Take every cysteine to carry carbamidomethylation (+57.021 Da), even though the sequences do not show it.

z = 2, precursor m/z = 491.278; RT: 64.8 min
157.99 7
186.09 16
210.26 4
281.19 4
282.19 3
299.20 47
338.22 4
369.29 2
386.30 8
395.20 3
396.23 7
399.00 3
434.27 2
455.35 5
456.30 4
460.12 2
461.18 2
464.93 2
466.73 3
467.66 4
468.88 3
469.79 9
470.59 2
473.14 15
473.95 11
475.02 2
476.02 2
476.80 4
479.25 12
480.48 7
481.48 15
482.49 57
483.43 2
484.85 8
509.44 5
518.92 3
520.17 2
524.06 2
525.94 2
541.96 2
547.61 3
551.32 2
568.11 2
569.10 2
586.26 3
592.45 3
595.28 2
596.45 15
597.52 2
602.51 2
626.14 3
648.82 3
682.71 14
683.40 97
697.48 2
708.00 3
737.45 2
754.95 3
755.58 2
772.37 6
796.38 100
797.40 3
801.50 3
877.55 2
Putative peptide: NALSSLWGK(+6)
Confidence in the match: high, 99%
Competing matches: none close
Formula: C38[13C]6H70N12O13; Theoretical neutral mass: 980.5387 Da; Intensity explained: 70%; Backbone bonds with an ion: 6 of 8; Species: Mus musculus; Stretches of unproven order: N1-A2, G8-K9
Labelled peaks: a2 at 157.99, b2 at 186.09, y2 at 210.26, b3-H2O at 281.19, b3 at 299.20, b4-NH3 at 369.29, b4 at 386.30, y3 at 396.23, b5-H2O at 455.35, b5 at 473.14, p-H2O++ at 482.49, y4 at 509.44, b6 at 586.26, y5 at 596.45, y5 M+1 at 597.52, y6 at 683.40, b7 at 772.37, y7 at 796.38, y7 M+1 at 797.40

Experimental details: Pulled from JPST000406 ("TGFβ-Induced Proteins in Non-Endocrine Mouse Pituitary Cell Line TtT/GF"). The analysed material came from Mus musculus. The sample: strain: TtT/GF; material: cultured cells; silac mix: vehicle (light) and TGFβ (heavy); fraction: fraction 20. The digest was prepared with trypsin. Mass spectrometer used: LTQ Orbitrap. MS2 resolution: low (0.5 m/z tolerance).